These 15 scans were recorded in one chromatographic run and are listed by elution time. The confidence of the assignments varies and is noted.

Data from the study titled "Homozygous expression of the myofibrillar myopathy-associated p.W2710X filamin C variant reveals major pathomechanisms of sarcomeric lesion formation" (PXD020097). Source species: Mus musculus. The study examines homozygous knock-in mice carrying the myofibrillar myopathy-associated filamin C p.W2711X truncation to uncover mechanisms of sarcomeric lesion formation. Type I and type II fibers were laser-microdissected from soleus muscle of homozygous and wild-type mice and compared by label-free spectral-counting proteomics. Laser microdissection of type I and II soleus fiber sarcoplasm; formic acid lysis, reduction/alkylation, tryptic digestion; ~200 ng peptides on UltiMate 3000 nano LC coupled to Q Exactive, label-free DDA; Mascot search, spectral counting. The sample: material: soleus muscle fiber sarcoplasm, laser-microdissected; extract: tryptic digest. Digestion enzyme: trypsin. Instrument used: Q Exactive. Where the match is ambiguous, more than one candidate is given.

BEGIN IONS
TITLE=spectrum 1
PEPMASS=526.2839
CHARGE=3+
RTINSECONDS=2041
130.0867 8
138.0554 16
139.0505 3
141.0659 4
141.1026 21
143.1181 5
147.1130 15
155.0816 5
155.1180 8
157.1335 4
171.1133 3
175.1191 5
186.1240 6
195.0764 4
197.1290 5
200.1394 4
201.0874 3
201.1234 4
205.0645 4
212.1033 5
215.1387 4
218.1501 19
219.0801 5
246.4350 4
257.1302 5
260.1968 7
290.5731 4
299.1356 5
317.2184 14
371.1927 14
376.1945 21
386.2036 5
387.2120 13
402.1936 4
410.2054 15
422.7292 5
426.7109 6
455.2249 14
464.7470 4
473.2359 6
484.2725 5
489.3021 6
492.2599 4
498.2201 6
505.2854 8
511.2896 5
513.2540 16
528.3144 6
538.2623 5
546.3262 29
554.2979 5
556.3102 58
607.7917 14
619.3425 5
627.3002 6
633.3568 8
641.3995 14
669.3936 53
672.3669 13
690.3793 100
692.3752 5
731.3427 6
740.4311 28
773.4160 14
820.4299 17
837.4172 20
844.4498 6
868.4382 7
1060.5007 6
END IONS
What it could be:
1. (cam)-KAEIGIAM(ox)GSGTAVAK (confidence 70%)
Neutral mass: 1575.830 Da
Explained peaks: 130.0867 is y1-NH3, 143.1181 is int IG-CO, 147.1130 is y1, 171.1133 is int IG, 186.1240 is b1, 200.1394 is y2-H2O, 201.0874 is int AE, 201.1234 is y2-NH3, 205.0645 is int M(ox)G, 218.1501 is y2, 219.0801 is int AM(ox), 317.2184 is y3, 371.1927 is int AEIG, 386.2036 is b3, 410.2054 is y9-H2O^2, 489.3021 is y5, 528.3144 is y6-H2O, 546.3262 is y6, 556.3102 is b5, 633.3568 is y7, 641.3995 is a6, 669.3936 is b6, 672.3669 is y8-H2O, 690.3793 is y8, 740.4311 is b7, 773.4160 is y9-CH4SO, 837.4172 is y9, 844.4498 is y10-CH4SO

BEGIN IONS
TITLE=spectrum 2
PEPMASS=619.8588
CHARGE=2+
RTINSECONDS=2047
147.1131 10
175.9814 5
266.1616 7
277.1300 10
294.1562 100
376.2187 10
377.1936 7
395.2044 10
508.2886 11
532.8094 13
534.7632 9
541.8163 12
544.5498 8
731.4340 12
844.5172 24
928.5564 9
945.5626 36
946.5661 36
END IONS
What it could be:
1. K(fo)HTLIIEGATK (confidence 75%)
2. (fo)-KHTLIIEGATK (confidence 15%)
These differ only in where the modification sits.
Protein's organism: Mus musculus
Neutral mass: 1237.703 Da
Explained peaks under the best match: 147.1131 is y1, 266.1616 is a2, 277.1300 is b2-NH3, 294.1562 is b2, 376.2187 is y4, 377.1936 is b3-H2O, 395.2044 is b3, 508.2886 is b4, 532.8094 is y10-H2O^2, 541.8163 is y10^2, 731.4340 is y7, 844.5172 is y8, 945.5626 is y9, 946.5661 is y9 13C

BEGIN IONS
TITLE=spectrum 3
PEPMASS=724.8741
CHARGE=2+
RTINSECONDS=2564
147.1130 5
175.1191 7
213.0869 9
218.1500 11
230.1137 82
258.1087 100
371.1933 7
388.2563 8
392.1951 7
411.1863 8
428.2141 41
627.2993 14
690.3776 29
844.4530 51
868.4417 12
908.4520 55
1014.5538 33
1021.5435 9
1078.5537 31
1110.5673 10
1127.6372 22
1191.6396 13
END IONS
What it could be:
1. (cam)-AEIGIAM(ox)GSGTAVAK (confidence 65%)
2. AE(cam)IGIAM(ox)GSGTAVAK (confidence 10%)
These differ only in where the modification sits.
Neutral mass: 1447.734 Da
Explained peaks under the best match: 147.1130 is y1, 218.1500 is y2, 230.1137 is a2, 258.1087 is b2, 371.1933 is b3, 388.2563 is y4, 428.2141 is b4, 690.3776 is y8, 844.4530 is y10-CH4SO, 908.4520 is y10, 1014.5538 is y12-CH4SO, 1021.5435 is y11, 1078.5537 is y12, 1127.6372 is y13-CH4SO, 1191.6396 is y13

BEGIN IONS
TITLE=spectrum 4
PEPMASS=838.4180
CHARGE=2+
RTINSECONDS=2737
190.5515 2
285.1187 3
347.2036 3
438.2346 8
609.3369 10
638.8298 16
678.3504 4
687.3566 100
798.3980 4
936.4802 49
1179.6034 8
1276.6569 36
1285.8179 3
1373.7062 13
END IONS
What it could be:
1. AGSSPPSK(fo)PTEYVTAR (confidence 40%)
Neutral mass: 1674.821 Da
Explained peaks: 285.1187 is b4-H2O, 347.2036 is y3, 438.2346 is int PPSK(fo), 609.3369 is y5, 638.8298 is y11^2, 678.3504 is y12-H2O^2, 687.3566 is y12^2, 936.4802 is y8, 1179.6034 is y10, 1276.6569 is y11, 1373.7062 is y12

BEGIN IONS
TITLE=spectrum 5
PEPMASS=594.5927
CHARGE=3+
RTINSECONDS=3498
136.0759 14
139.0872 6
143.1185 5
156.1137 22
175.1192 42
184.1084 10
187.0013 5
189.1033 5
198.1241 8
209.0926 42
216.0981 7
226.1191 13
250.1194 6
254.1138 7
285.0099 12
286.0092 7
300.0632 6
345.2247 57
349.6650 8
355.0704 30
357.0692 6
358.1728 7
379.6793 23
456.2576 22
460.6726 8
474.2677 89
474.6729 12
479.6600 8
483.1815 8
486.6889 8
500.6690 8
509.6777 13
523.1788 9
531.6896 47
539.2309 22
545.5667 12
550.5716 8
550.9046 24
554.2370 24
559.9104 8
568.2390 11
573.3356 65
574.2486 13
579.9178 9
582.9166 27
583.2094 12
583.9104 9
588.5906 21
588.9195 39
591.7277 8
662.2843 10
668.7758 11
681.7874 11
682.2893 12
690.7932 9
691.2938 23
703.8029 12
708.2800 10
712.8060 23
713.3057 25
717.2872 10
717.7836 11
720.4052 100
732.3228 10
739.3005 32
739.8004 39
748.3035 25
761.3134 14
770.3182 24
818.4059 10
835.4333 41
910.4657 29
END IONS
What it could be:
1. NKDTGTYEDFVEGLR plus a calcium ion in place of two protons (+37.947 Da), site not determined (confidence 90%)
Protein's organism: Mus musculus
Neutral mass: 1780.756 Da
Explained peaks: 136.0759 is Imm-Y, 175.1192 is y1, 226.1191 is b2-NH3, 345.2247 is y3, 358.1728 is b3, 456.2576 is y4-H2O, 474.2677 is y4, 523.1788 is b9-NH3^2, 531.6896 is b9^2, 573.3356 is y5, 588.5906 is p-H2O^3, 588.9195 is p-NH3^3, 662.2843 is y11^2, 703.8029 is y12-H2O^2, 712.8060 is y12^2, 713.3057 is y12^2 13C, 720.4052 is y6, 761.3134 is y13-H2O^2, 770.3182 is y13^2, 818.4059 is y7-NH3, 835.4333 is y7

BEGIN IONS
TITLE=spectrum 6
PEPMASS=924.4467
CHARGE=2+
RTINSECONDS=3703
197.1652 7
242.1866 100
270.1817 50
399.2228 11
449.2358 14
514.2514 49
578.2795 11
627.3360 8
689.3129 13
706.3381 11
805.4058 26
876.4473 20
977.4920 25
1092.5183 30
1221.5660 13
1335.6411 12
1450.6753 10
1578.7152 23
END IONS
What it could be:
1. (cam)-VIEDLEDTAVQEGSSAK (confidence 70%)
Neutral mass: 1846.879 Da
Explained peaks: 242.1866 is a2, 270.1817 is b2, 399.2228 is b3, 449.2358 is y5, 514.2514 is b4, 578.2795 is y6, 627.3360 is b5, 689.3129 is y7-NH3, 706.3381 is y7, 805.4058 is y8, 876.4473 is y9, 977.4920 is y10, 1092.5183 is y11, 1221.5660 is y12, 1578.7152 is y15

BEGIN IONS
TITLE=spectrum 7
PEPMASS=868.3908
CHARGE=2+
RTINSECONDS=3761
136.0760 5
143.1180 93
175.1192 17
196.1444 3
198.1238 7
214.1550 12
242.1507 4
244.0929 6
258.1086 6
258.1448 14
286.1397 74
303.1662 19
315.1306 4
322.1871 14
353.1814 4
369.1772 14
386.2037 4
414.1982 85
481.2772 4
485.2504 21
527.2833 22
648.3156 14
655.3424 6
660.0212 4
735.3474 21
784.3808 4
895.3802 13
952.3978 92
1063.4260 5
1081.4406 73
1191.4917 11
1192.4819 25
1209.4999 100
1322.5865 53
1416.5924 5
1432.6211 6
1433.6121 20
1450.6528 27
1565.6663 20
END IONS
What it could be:
1. (cam)-IDQLQEGC(cam)SYYFR (confidence 85%)
Error: -0.1 ppm
Backbone bonds with an ion: 12 of 12
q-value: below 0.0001
Neutral mass: 1734.767 Da
Explained peaks: 136.0760 is Imm-Y, 143.1180 is a1, 175.1192 is y1, 214.1550 is int QL-CO, 242.1507 is int QL, 244.0929 is int DQ, 258.1086 is int QE, 258.1448 is a2, 286.1397 is b2, 315.1306 is int QEG, 322.1871 is y2, 386.2037 is a3, 414.1982 is b3, 485.2504 is y3, 527.2833 is b4, 648.3156 is y4, 655.3424 is b5, 735.3474 is y5, 784.3808 is b6, 895.3802 is y6, 952.3978 is y7, 1063.4260 is y8-H2O, 1081.4406 is y8, 1191.4917 is y9-H2O, 1192.4819 is y9-NH3, 1209.4999 is y9, 1322.5865 is y10, 1432.6211 is y11-H2O, 1433.6121 is y11-NH3, 1450.6528 is y11, 1565.6663 is y12

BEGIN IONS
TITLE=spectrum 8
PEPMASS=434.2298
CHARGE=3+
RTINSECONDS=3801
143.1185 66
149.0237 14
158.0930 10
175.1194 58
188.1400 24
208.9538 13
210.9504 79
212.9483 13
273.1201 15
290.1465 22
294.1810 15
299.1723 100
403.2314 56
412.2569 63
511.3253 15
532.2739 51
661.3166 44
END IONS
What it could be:
1. (cam)-IQLVEEELDR (confidence 75%)
Neutral mass: 1299.668 Da
Explained peaks: 143.1185 is a1, 158.0930 is y1-NH3, 175.1194 is y1, 273.1201 is y2-NH3, 290.1465 is y2, 299.1723 is b2, 403.2314 is y3, 412.2569 is b3, 511.3253 is b4, 532.2739 is y4, 661.3166 is y5

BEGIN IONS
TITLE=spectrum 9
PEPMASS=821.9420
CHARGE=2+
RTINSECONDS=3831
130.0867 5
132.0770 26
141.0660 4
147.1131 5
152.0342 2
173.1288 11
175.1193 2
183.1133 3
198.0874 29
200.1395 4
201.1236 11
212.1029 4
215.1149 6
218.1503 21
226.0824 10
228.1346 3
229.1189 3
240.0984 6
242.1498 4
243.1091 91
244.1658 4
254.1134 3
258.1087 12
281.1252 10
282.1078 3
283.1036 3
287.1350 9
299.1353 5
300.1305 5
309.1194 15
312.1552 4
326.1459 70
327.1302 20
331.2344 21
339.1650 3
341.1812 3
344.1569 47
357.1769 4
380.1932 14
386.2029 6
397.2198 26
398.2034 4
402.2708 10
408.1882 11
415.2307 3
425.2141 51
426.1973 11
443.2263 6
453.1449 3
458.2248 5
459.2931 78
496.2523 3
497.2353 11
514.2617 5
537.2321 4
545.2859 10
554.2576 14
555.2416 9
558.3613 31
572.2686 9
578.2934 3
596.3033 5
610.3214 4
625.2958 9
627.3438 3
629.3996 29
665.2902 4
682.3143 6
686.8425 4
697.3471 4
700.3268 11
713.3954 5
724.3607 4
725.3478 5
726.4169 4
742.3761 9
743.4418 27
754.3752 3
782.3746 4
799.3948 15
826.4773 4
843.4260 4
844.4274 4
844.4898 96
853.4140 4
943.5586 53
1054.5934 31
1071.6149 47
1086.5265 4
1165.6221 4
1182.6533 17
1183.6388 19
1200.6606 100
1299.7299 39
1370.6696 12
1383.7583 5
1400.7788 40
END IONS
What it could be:
1. (cam)-GQTVEQVTNAVGALAK (confidence 45%)
Neutral mass: 1641.869 Da
Explained peaks: 130.0867 is y1-NH3, 147.1131 is y1, 200.1395 is y2-H2O, 201.1236 is y2-NH3, 215.1149 is a2, 218.1503 is y2, 226.0824 is b2-NH3, 228.1346 is int QV, 229.1189 is int VE, 240.0984 is int EQ-H2O, 242.1498 is int GAL, 243.1091 is b2, 258.1087 is int EQ, 287.1350 is int TNA, 326.1459 is b3-H2O, 327.1302 is b3-NH3, 331.2344 is y3, 339.1650 is int VEQ-H2O, 344.1569 is b3, 357.1769 is int VEQ, 386.2029 is int VTNA, 402.2708 is y4, 415.2307 is a4, 425.2141 is b4-H2O, 426.1973 is b4-NH3, 443.2263 is b4, 458.2248 is int QTVE, 459.2931 is y5, 554.2576 is b5-H2O, 555.2416 is b5-NH3, 558.3613 is y6, 572.2686 is b5, 629.3996 is y7, 682.3143 is b6-H2O, 700.3268 is b6, 726.4169 is y8-NH3, 743.4418 is y8, 782.3746 is b7-NH3, 799.3948 is b7, 826.4773 is y9-H2O, 844.4898 is y9, 943.5586 is y10, 1054.5934 is y11-NH3, 1071.6149 is y11, 1182.6533 is y12-H2O, 1183.6388 is y12-NH3, 1200.6606 is y12, 1299.7299 is y13, 1383.7583 is y14-NH3, 1400.7788 is y14

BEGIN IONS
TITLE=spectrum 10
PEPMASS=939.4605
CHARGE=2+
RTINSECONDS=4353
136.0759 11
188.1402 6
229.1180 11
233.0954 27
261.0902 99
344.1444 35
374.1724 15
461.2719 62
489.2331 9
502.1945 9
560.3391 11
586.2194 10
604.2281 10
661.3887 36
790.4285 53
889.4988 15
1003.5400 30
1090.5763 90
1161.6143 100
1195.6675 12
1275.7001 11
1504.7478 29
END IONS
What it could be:
1. MEIDDLASNVETVSK(fo)AK (confidence 90%)
Error: -1.3 ppm
Backbone bonds with an ion: 11 of 16
Protein's organism: Mus musculus
Neutral mass: 1876.906 Da
Explained peaks: 229.1180 is int ID, 233.0954 is a2, 261.0902 is b2, 344.1444 is int IDD, 374.1724 is b3, 461.2719 is y4, 560.3391 is y5, 586.2194 is b5-H2O, 604.2281 is b5, 661.3887 is y6, 790.4285 is y7, 889.4988 is y8, 1003.5400 is y9, 1090.5763 is y10, 1161.6143 is y11, 1504.7478 is y14

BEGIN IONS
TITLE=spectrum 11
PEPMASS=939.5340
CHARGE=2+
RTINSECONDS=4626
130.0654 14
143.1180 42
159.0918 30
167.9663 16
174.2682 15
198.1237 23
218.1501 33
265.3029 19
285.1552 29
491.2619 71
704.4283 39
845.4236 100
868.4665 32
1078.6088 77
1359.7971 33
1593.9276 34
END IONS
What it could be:
1. (cam)-INADIAGRPLPVISWAK (confidence 30%)
Neutral mass: 1877.053 Da
Explained peaks: 143.1180 is a1, 159.0918 is Imm-W, 218.1501 is y2, 285.1552 is b2, 491.2619 is y4, 704.4283 is y13^2, 868.4665 is b8, 1078.6088 is b10, 1593.9276 is y15

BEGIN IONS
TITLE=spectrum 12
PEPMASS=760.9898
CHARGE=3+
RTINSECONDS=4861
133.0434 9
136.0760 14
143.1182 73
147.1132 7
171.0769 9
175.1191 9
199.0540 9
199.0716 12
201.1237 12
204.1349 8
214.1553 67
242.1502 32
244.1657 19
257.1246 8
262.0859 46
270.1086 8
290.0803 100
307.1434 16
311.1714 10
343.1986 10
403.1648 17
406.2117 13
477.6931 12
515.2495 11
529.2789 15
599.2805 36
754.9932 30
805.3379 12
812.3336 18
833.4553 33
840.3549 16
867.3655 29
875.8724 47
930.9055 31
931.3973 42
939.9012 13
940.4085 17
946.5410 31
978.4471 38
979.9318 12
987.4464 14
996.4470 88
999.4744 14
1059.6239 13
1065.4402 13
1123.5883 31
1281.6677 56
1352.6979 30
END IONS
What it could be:
1. C(cam)ELQAALEEAEASLEHEEGK + a calcium ion in place of two protons (+37.947 Da) (site open) (confidence 20%)
2. C(cam)EIQAALEEAEASLEHEEGK with a calcium ion in place of two protons (+37.947 Da); the site is not settled (confidence 20%)
I/L variants: identical fragment masses.
Neutral mass: 2279.948 Da
Explained peaks under the best match: 133.0434 is a1, 147.1132 is y1, 201.1237 is int SL, 204.1349 is y2, 214.1553 is int LQ-CO, 242.1502 is int LQ, 262.0859 is a2, 290.0803 is b2, 403.1648 is b3, 599.2805 is y5, 754.9932 is p-H2O^3, 840.3549 is y15^2, 867.3655 is y16-NH3^2, 875.8724 is y16^2, 930.9055 is y17-H2O^2, 931.3973 is y17-NH3^2, 939.9012 is y17^2, 940.4085 is y17^2 13C, 987.4464 is y18-H2O^2, 996.4470 is y18^2, 999.4744 is y9

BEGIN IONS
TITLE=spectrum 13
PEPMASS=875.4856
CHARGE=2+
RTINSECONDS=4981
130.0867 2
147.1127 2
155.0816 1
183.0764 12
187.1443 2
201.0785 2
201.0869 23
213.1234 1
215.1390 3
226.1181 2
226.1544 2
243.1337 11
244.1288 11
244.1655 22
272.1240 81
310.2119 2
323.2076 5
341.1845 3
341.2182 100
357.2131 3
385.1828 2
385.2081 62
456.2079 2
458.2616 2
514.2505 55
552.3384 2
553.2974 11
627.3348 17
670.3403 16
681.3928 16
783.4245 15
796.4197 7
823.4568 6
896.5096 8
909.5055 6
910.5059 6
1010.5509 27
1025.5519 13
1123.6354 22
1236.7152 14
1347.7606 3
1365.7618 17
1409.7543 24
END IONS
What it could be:
1. (fo)-TAAIEIITLDKPDPPK (confidence 90%)
Error: +0.4 ppm
Backbone bonds with an ion: 13 of 15
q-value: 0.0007
Neutral mass: 1748.957 Da
Explained peaks: 130.0867 is y1-NH3, 147.1127 is y1, 183.0764 is b2-H2O, 187.1443 is int IT-CO, 201.0869 is b2, 215.1390 is int IT, 226.1544 is y2-H2O, 243.1337 is int IE, 244.1288 is a3, 244.1655 is y2, 272.1240 is b3, 323.2076 is y3-H2O, 341.1845 is int DKP, 341.2182 is y3, 357.2131 is a4, 385.2081 is b4, 456.2079 is int DKPD, 458.2616 is int TLDK, 514.2505 is b5, 553.2974 is y5, 627.3348 is b6, 681.3928 is y6, 796.4197 is y7, 823.4568 is b8-H2O, 909.5055 is y8, 910.5059 is y8 13C, 1010.5509 is y9, 1123.6354 is y10, 1236.7152 is y11, 1347.7606 is y12-H2O, 1365.7618 is y12, 1409.7543 is b13

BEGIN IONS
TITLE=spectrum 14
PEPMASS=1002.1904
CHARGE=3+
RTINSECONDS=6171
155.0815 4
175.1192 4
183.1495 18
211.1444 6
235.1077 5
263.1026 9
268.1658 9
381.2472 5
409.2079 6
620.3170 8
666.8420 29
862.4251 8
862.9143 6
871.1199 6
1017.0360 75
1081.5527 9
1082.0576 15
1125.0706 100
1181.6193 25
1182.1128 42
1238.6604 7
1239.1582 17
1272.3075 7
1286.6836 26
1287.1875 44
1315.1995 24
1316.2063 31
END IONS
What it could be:
1. FDLGPLLSEPLVLYN(deam)QNLSNRPSFNR (confidence 75%)
2. FDLGPLLSEPLVLYNQN(deam)LSNRPSFNR (confidence 5%)
3. FDLGPLLSEPLVLYNQNLSN(deam)RPSFNR (confidence 5%)
These differ only in where the modification sits.
Protein's organism: Mus musculus
Neutral mass: 3003.549 Da
Explained peaks under the best match: 155.0815 is int GP, 175.1192 is y1, 183.1495 is int PL-CO, 211.1444 is int PL, 235.1077 is a2, 263.1026 is b2, 268.1658 is int LGP, 381.2472 is int LGPL, 620.3170 is y5, 666.8420 is y11^2, 862.4251 is y14^2, 1017.0360 is y17^2, 1081.5527 is y18^2, 1082.0576 is y18^2 13C, 1125.0706 is y19^2, 1181.6193 is y20^2, 1182.1128 is y20^2 13C, 1286.6836 is y22^2, 1287.1875 is y22^2 13C, 1315.1995 is y23^2

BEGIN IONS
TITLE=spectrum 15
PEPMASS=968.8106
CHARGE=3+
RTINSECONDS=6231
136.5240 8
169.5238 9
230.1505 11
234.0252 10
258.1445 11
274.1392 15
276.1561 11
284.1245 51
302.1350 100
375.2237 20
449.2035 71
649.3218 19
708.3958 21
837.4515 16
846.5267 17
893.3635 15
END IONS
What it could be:
1. (fo)-SSVFLSWTKPIYDGGC(cam)EIQGYIVEK (confidence 40%)
Neutral mass: 2903.410 Da
Explained peaks: 230.1505 is int TK, 258.1445 is y2-H2O, 274.1392 is a3, 276.1561 is y2, 284.1245 is b3-H2O, 302.1350 is b3, 375.2237 is y3, 449.2035 is b4, 649.3218 is b6, 708.3958 is y6